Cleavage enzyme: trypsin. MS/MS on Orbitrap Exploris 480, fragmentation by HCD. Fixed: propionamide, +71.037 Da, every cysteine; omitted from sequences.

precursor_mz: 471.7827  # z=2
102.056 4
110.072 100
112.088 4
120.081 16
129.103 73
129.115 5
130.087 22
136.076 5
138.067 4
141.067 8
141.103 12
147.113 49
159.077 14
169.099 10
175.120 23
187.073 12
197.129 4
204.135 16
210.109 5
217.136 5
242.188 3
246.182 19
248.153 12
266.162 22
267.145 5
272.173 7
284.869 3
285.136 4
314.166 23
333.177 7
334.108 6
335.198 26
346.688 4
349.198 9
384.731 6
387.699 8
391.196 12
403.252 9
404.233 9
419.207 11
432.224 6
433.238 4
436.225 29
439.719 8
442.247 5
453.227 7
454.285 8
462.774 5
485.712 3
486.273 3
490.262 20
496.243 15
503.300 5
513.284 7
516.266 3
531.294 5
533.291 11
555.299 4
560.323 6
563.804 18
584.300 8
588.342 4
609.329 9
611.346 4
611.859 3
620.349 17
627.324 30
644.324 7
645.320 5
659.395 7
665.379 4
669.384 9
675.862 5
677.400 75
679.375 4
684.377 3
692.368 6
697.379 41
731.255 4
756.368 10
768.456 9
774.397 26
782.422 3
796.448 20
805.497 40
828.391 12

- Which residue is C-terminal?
  Lysine [K].

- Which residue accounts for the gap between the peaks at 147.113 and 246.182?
  The residue matching the gap of 99.069 is valine (V), residue mass 99.068.

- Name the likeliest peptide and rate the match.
  1. HKGGFGLVK (confidence 95%)

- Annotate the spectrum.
  110.07 = Imm-H | 120.08 = Imm-F | 129.10 = y1-H2O | 130.09 = y1-NH3 | 147.11 = y1 | 246.18 = y2 | 248.15 = b2-H2O | 266.16 = b2 | 349.20 = b7++ | 403.25 = y8++ | 462.77 = parent-H2O++ | 584.30 = b6 | 669.38 = a7 | 677.40 = y7 | 679.38 = b7-H2O | 697.38 = b7 | 768.46 = a8 | 796.45 = b8 | 805.50 = y8